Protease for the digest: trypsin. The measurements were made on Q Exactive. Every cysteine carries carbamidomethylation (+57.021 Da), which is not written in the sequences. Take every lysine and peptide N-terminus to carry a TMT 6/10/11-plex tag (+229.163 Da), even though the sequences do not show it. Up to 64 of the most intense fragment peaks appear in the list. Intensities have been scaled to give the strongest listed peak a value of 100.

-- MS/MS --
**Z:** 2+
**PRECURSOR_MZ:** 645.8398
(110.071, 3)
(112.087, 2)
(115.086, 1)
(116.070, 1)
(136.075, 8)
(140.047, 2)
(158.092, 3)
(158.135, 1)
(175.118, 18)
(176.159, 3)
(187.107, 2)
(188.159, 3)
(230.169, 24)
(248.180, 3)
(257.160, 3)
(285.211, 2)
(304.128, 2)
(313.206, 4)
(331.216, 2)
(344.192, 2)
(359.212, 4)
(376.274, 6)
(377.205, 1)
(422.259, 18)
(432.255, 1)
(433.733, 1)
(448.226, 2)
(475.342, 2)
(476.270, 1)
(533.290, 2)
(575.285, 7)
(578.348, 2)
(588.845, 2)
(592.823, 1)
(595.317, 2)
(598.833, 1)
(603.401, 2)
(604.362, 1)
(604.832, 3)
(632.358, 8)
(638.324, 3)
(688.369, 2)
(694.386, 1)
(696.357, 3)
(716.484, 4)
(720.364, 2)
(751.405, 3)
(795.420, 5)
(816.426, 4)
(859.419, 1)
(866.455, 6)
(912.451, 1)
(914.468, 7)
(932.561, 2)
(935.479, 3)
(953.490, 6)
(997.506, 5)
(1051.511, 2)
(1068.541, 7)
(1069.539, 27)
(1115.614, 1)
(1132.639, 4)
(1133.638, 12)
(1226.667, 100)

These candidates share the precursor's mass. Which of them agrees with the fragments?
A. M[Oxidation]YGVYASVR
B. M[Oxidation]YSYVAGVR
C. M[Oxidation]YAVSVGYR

Result: A, M[Oxidation]YGVYASVR. Matching b and y ions: 9 for A, 4 for B and 5 for C.

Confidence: 0.99
Fragment matches:
112.087: immonium R-NH3
136.075: immonium Y
158.092: y1-NH3
175.118: y1
230.169: whole tag
257.160: y2-NH3
344.192: y3-NH3
377.205: b1
432.255: y4
476.270: b2-CH4SO
533.290: b3-CH4SO
595.317: y5
632.358: b4-CH4SO
694.386: y6
696.357: b4
751.405: y7
795.420: b5-CH4SO
859.419: b5
866.455: b6-CH4SO
912.451: b6-H2O
914.468: y8
953.490: b7-CH4SO